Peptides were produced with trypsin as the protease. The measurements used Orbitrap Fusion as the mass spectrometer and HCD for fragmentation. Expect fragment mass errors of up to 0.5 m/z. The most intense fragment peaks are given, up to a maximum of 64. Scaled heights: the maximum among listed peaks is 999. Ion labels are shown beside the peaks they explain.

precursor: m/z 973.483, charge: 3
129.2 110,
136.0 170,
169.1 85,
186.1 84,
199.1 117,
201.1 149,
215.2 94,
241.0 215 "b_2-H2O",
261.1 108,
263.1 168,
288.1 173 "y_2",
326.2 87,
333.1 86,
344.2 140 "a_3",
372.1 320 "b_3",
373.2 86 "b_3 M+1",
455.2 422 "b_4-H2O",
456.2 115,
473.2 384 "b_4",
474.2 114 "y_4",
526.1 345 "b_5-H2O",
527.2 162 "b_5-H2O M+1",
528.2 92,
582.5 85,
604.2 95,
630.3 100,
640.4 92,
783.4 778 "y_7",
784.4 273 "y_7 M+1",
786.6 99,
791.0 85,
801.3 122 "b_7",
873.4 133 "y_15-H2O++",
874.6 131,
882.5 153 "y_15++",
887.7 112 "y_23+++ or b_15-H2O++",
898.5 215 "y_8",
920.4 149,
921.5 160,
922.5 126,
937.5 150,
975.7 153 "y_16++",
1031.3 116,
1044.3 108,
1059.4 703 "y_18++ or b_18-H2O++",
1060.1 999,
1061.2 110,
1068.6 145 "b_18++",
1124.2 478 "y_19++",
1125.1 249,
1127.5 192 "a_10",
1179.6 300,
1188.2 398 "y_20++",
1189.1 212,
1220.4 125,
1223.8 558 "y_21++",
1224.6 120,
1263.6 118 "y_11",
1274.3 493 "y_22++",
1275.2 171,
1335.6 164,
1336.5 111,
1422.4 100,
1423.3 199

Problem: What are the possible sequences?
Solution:
#1 (+42.01)-TDLTAQEPAWQTRDHLDDPVIGELR (very strong, 99%)

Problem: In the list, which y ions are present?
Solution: y2, y4, y7, y8, y11, y15, y16, y19, y20, y21 and y22.

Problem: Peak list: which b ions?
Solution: b3, b4, b7 and b18.